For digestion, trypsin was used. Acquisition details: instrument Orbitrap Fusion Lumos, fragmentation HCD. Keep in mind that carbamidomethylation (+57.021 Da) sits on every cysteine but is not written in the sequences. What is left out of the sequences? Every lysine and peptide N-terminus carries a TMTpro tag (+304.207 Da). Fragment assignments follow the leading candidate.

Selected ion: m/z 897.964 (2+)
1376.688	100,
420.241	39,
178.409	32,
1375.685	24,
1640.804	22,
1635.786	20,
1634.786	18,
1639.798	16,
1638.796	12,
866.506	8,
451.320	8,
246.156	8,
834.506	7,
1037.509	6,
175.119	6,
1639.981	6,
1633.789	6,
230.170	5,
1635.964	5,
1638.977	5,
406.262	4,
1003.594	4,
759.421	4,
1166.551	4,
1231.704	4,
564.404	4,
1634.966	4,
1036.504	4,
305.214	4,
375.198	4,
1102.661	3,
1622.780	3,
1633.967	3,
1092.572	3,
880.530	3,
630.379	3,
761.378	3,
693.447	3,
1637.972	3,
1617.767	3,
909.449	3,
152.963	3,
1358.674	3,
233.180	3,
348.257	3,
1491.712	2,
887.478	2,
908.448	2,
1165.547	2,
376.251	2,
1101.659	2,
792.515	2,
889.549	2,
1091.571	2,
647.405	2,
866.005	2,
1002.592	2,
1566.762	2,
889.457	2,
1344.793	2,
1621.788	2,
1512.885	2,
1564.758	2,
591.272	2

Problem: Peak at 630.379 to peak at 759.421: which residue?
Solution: A residue mass of 129.043, that of glutamate (E), matches the observed gap of 129.042.

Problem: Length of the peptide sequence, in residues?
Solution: Residue count: 13.

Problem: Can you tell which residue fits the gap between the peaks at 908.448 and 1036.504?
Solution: The residue mass of glutamine (Q) is 128.059, which matches the gap of 128.056.

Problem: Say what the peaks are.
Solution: 175.12 y1, 246.16 y2, 375.20 y3, 591.27 y5, 761.38 y7, 908.45 y8, 1036.50 y9, 1165.55 y10, 1375.69 y12, 420.24 b1, 630.38 b3, 759.42 b4, 887.48 b5, 1091.57 b7, 889.46 parent-NH3++, 305.21 intact tag

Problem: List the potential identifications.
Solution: DPLEQFGISEEAR, probability 99%
Probably mixed in: TLQNQLVELK, charge 2, m/z 897.55; its peaks: 451.32 y1, 564.40 y2, 647.41 b3, 693.45 y3, 792.52 y4, 1002.59 b6, 1101.66 b7